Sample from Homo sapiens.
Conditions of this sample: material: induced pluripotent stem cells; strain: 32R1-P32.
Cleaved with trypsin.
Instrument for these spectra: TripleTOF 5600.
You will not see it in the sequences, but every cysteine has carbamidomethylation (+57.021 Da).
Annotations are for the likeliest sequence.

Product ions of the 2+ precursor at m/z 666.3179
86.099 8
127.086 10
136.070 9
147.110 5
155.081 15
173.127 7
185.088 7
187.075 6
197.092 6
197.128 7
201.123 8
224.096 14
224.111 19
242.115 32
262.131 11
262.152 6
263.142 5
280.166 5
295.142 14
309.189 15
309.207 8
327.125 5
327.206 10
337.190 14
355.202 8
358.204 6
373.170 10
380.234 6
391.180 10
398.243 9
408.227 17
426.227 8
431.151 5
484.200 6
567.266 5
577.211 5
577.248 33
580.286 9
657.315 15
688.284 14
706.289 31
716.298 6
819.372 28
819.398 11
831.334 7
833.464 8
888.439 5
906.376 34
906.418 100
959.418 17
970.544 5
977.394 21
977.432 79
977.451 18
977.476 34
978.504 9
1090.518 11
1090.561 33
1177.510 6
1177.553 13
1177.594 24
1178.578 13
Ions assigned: [(86.099, "imm(L/I)"), (127.086, "a(2)"), (147.110, "y(1)"), (155.081, "b(2)"), (173.127, "internal SL-28"), (201.123, "internal SL"), (242.115, "b(3)"), (337.190, "b(4)-18"), (355.202, "b(4)"), (373.170, "y(3)-18"), (391.180, "y(3)"), (398.243, "a(5)"), (408.227, "b(5)-18"), (426.227, "b(5)"), (577.248, "y(5)"), (580.286, "y(11)-18^2"), (657.315, "precursor-18^2"), (688.284, "y(6)-18"), (706.289, "y(6)"), (819.372, "y(7)"), (906.418, "y(8)"), (959.418, "y(9)-18"), (977.451, "y(9)"), (1090.518, "y(10)"), (1177.553, "y(11)")]
Match: GPSLASLEGEEDK - very high
Elemental formula: C55H90N14O24 | Calculated mass: 1330.6252 Da | Matched intensity: 49% | Species: Homo sapiens | Neutral mass: 1330.621 Da